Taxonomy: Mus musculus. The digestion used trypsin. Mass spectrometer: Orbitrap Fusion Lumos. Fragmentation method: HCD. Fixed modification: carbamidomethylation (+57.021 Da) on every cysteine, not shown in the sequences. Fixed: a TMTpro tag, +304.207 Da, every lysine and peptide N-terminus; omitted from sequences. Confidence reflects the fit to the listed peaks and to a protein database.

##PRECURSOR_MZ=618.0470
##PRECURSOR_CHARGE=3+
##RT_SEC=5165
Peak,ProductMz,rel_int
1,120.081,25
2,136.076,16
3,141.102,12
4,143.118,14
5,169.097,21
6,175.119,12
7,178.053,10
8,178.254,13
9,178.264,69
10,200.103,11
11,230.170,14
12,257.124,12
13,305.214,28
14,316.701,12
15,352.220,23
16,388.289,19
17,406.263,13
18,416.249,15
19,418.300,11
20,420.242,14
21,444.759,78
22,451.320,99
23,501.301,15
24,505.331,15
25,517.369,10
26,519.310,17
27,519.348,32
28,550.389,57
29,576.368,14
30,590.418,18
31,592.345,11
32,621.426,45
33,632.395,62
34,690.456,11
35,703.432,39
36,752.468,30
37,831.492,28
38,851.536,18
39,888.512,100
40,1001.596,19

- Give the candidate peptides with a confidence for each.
  1. DVIAQGIVMAVK | secure

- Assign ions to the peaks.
  - 200.103: int. AQ
- 257.124: int. AQG
- 305.214: tag ion
- 420.242: b1+
- 451.320: y1+
- 501.301: b2-H2O+
- 519.310: b2+
- 550.389: y2+
- 621.426: y3+
- 632.395: b3+
- 703.432: b4+
- 752.468: y4+
- 831.492: b5+
- 851.536: y5+
- 888.512: b6+
- 1001.596: b7+

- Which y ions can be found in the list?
  y1, y2, y3, y4 and y5.

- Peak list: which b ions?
  b1, b2, b3, b4, b5, b6 and b7.